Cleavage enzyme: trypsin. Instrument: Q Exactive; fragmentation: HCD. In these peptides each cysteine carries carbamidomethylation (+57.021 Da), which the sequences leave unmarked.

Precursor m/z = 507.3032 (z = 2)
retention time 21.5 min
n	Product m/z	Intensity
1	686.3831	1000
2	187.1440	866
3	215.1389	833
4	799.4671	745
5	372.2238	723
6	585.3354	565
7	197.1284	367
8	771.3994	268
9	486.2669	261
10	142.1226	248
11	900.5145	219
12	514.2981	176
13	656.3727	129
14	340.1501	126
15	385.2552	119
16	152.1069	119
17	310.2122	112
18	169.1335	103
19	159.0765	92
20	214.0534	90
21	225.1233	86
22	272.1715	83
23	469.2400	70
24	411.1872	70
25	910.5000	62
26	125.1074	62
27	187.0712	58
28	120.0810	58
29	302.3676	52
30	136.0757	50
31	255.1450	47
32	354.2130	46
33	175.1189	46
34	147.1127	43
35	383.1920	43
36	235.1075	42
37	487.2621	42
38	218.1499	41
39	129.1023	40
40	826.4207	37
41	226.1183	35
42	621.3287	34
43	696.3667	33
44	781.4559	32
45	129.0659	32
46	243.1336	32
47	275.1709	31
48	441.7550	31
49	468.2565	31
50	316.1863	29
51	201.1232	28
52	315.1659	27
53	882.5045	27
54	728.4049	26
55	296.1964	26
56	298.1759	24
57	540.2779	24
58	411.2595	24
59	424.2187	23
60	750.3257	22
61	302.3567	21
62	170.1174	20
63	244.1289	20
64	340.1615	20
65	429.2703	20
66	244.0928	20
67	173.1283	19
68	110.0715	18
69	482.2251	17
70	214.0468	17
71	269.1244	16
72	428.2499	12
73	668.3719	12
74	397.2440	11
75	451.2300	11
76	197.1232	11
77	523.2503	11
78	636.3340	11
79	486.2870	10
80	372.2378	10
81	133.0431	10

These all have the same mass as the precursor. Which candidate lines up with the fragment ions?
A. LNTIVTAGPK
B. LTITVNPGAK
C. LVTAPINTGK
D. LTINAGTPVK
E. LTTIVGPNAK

B = LTITVNPGAK. How many b and y ions does each candidate match? 3 for A, 11 for B, 2 for C, 5 for D and 9 for E.

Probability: 99%
Fragment assignments:
  129.0659 internal GA
  129.1023 y1-H2O
  147.1127 y1
  187.1440 a2
  197.1284 b2-H2O
  201.1232 y2-NH3
  215.1389 b2
  218.1499 y2
  226.1183 internal PGA
  269.1244 internal NPG
  275.1709 y3
  298.1759 internal TIT-H2O
  310.2122 b3-H2O
  315.1659 internal TVN
  316.1863 internal TIT
  340.1615 internal NPGA
  354.2130 y4-H2O
  372.2238 y4
  411.2595 b4-H2O
  428.2499 internal ITVN
  429.2703 b4
  441.7550 y9-H2O 2+
  469.2400 y5-NH3
  486.2669 y5
  585.3354 y6
  668.3719 y7-H2O
  686.3831 y7
  781.4559 y8-H2O
  799.4671 y8
  882.5045 y9-H2O
  900.5145 y9